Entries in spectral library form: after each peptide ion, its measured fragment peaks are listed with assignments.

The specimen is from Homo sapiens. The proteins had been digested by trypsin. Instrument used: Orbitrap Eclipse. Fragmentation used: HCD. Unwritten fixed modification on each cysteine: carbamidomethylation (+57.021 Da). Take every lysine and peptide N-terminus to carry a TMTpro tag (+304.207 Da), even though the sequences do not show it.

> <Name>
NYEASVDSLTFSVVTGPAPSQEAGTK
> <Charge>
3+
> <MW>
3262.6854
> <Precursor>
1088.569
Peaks
120.08, 25 <F immonium>
138.05, 39
159.11, 15 <internal SV-28>
168.06, 12
173.13, 12 <internal SL-28>
181.61, 63
187.11, 12 <internal SV>
201.12, 12 <internal SL>
203.07, 12 <internal DS>
204.09, 16
221.13, 17
230.17, 14
243.03, 11
256.13, 11 <internal TGP>
284.12, 17 <internal SVD-18>
284.16, 15
295.14, 17 <internal PSQ-18>
302.13, 24 <internal SVD>
305.21, 17 <intact tag>
313.15, 21 <internal PSQ>
318.14, 27
356.18, 30
391.70, 21
399.19, 18
419.26, 40 <b1>
426.21, 60
435.22, 28
442.19, 16 <internal PSQE>
451.32, 75 <y1>
461.75, 11
475.75, 67
484.75, 14
513.23, 11 <internal PSQEA>
552.37, 22 <y2>
561.31, 23 <y8^2>
576.78, 16
582.32, 35 <b2>
585.78, 20
609.39, 74 <y3>
633.32, 11
680.42, 65 <y4>
683.84, 12
692.85, 22
693.35, 25 <b3-18>
711.36, 95 <b3>
782.40, 94 <b4>
792.39, 15
809.47, 29 <y5>
841.44, 11 <a5>
851.42, 67 <b5-18>
869.43, 100 <b5>
950.49, 30 <b6-18>
968.50, 51 <b6>
1024.56, 11 <y7>
1083.52, 70 <b7>
1121.61, 75 <y8>
1152.55, 62 <b8-18>
1170.56, 52 <b8>
1265.63, 16 <b9-18>
1283.64, 23 <b9>
1289.70, 29 <y10>
1346.72, 21 <y11>
1366.68, 14 <b10-18>
1367.68, 15 <b10-18 iso1>
//
ID confidence: almost certain, 99%